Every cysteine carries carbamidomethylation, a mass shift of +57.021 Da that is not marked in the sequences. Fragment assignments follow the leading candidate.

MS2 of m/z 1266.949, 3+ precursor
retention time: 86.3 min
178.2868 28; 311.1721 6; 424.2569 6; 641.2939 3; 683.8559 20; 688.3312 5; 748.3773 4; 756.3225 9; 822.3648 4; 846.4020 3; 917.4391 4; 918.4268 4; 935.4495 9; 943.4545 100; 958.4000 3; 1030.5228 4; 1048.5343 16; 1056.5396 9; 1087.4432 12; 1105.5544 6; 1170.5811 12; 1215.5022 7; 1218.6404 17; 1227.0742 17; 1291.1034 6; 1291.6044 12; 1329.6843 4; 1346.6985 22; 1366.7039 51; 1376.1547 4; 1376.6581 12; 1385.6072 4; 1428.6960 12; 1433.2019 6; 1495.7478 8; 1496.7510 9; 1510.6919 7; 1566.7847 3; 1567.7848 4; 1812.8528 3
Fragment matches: 311.17 = internal-PVN | 424.26 = internal-PVNI | 641.29 = internal-PEDWL | 683.86 = y12²⁺ | 688.33 = y5 | 748.38 = y13²⁺ | 756.32 = internal-PEDWLD | 822.36 = b8 | 846.40 = y7 | 917.44 = b9-H2O | 918.43 = b9-NH3 | 935.45 = b9 | 943.45 = y8 | 1030.52 = b10-H2O | 1048.53 = b10 | 1056.54 = y9 | 1105.55 = b11 | 1170.58 = y10 | 1218.64 = b12 | 1227.07 = y21²⁺ | 1291.10 = y22²⁺ | 1291.60 = y22²⁺ 13C | 1329.68 = b13-NH3 | 1346.70 = b13 | 1366.70 = y12 | 1376.15 = y24²⁺ | 1495.75 = y13 | 1496.75 = y13 13C | 1566.78 = y14 | 1567.78 = y14 13C | 1812.85 = y16
Best match: YIADSNSALLGLQPEDWLDMAEPVNIPGTSYQYK
Probability correct: 90%
PTMs: none
Theoretical neutral mass: 3797.8135 Da
Explained intensity: 81%
Taxon: Escherichia coli

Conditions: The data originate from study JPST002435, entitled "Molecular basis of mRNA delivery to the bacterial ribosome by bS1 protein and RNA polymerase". Sample organism: Escherichia coli. Recorded for this sample: fraction: peptide SEC fraction 6. The digesting enzyme was trypsin. Fragmentation by HCD; spectra measured on Orbitrap Fusion Lumos.